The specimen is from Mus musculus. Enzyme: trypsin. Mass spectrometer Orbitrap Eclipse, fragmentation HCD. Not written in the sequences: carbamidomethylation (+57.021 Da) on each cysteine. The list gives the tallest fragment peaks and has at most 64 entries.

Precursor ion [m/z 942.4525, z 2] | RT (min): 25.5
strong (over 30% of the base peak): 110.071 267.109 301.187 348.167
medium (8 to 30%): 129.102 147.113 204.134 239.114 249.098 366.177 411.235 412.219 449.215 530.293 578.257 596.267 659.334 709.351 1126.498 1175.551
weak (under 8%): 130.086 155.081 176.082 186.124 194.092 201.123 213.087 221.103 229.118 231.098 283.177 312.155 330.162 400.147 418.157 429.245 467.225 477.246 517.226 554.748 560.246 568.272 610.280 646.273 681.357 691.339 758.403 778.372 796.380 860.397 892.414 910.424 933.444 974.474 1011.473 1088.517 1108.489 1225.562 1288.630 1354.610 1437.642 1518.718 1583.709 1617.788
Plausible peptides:
1. HEVTEISNTDVETQPGK (99%)
Modified residues: none | Calculated mass: 1882.8908 Da | Share of listed intensity explained: 93% | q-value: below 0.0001 | Species: Mus musculus
Labelled peaks: 110.07 (Imm-H), 129.10 (y1-H2O), 130.09 (y1-NH3), 147.11 (y1), 155.08 (int. PG), 186.12 (y2-H2O), 201.12 (int. VT), 204.13 (y2), 213.09 (int. TE-H2O), 229.12 (int. EV), 231.10 (int. TE), 239.11 (a2), 249.10 (b2-H2O), 267.11 (b2), 283.18 (y3-H2O), 301.19 (y3), 348.17 (b3-H2O), 366.18 (b3), 411.24 (y4-H2O), 412.22 (y4-NH3), 418.16 (int. SNTD), 429.25 (y4), 449.22 (b4-H2O), 467.23 (b4), 530.29 (y5), 554.75 (b10-H2O^2), 568.27 (a5), 578.26 (b5-H2O), 596.27 (b5), 659.33 (y6), 681.36 (a6), 691.34 (b6-H2O), 709.35 (b6), 758.40 (y7), 778.37 (b7-H2O), 796.38 (b7), 860.40 (b16-H2O^2), 892.41 (b8-H2O), 910.42 (b8), 933.44 (precursor-H2O^2), 974.47 (y9), 1011.47 (b9), 1088.52 (y10), 1108.49 (b10-H2O), 1126.50 (b10), 1175.55 (y11), 1225.56 (b11), 1288.63 (y12), 1354.61 (b12), 1437.64 (b13-H2O), 1518.72 (y14), 1583.71 (b14), 1617.79 (y15)